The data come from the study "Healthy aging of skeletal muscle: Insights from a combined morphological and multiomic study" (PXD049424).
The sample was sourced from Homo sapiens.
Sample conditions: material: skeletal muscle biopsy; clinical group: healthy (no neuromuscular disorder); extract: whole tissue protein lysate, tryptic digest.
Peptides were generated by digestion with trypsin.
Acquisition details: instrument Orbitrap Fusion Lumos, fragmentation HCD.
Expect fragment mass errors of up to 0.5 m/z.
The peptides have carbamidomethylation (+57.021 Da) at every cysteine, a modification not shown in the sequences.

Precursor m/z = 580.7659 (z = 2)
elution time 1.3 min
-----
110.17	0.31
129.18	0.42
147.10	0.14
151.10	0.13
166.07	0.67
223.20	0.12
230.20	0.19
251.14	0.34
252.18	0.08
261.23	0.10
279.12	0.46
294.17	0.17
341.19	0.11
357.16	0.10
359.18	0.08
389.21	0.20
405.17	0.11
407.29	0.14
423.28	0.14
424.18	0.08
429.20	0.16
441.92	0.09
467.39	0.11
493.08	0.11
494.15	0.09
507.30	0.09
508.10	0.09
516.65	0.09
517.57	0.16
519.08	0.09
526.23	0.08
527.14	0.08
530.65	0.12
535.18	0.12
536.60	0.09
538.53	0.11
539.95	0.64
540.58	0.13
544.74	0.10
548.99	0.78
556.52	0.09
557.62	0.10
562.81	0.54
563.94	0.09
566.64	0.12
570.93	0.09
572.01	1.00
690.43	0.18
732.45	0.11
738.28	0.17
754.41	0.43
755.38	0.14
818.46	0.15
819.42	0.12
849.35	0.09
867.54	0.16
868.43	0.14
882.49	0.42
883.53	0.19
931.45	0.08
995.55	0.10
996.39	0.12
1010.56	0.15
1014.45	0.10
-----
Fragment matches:
imm. H	110.17
y1-H2O	129.18
y1	147.10
b1	166.07
a2	251.14
b2-H2O	261.23
b2	279.12
y2	294.17
b3-H2O	389.21
y3-H2O	405.17
b3	407.29
y3	423.28
y7 2+	441.92
parent-H2O 2+	572.01
b6	738.28
y6	754.41
y6 isotope	755.38
b7-H2O	849.35
b7	867.54
y7	882.49
y7 isotope	883.53
y8	995.55
b8-H2O	996.39
b8	1014.45
Peptide candidates:
  [Formyl]-HLKSEDEM[Oxidation]K - 85%
Elemental formula: C47H77N13O19S
Calculated monoisotopic mass: 1159.5179 Da
Precursor mass error: -0.6 ppm
Intensity explained: 50%
Backbone bonds with an ion: 6 of 8
Protein match: Myoglobin (MB, P02144)
Location: 49-57